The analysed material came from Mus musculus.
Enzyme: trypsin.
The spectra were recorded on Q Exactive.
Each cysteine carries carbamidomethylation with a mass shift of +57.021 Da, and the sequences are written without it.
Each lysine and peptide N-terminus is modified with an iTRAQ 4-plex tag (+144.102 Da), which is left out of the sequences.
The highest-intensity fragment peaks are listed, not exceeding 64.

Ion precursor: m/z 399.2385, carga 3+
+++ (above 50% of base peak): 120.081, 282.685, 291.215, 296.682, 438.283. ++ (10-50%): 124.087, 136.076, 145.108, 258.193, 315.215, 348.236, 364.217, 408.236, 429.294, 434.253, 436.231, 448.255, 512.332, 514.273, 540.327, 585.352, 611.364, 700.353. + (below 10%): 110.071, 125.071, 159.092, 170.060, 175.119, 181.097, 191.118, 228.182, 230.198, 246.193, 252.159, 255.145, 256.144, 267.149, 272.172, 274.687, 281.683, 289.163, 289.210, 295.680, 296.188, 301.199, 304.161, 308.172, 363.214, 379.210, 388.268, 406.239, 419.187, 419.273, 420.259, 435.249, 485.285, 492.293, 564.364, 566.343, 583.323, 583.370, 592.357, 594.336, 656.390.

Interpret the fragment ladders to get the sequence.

From precursor m/z 399.2385 and charge 3+, the neutral mass comes to 1194.694 Da.

Here is the y series, read from the C-terminus and starting from water plus a proton (19.018):
y1 291.215: +272.197 = K(+144.10)
y2 438.283: +147.068 = F
y3 585.352: +147.069 = F
y4 656.390: +71.038 = A
Delta mass, final y ion to intact peptide (MH+): 539.31 = a gap of unknown composition

b ladder as read from the N-terminus, with a proton (1.007) as the base:
b1 258.193: +257.186 = L/I with the terminal +144.10
b2 315.215: +57.022 = G
b4 540.327: +225.112 = a gap that could be P + Q
b5 611.364: +71.037 = A
From the final b ion to the full peptide (MH+, water subtracted): 566.33 = a gap of unknown composition

Together the steps give LG{225.112}AFFK, with each open stretch written as its mass. Each L may be isoleucine.

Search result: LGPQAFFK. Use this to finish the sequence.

Gap 225.112 -> PQ (225.111)
Its calculated mass is 1194.700 Da, and the precursor gives 1194.694.

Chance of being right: 99%
Explained peaks: 120.081 is F immonium; 291.215 is y(1); 438.283 is y(2); 540.327 is b(4); 315.215 is b(2); 145.108 is tag ion; 258.193 is b(1); 512.332 is a(4); 585.352 is y(3); 611.364 is b(5); 230.198 is a(1); 583.370 is a(5); 656.390 is y(4); 594.336 is b(5)-NH3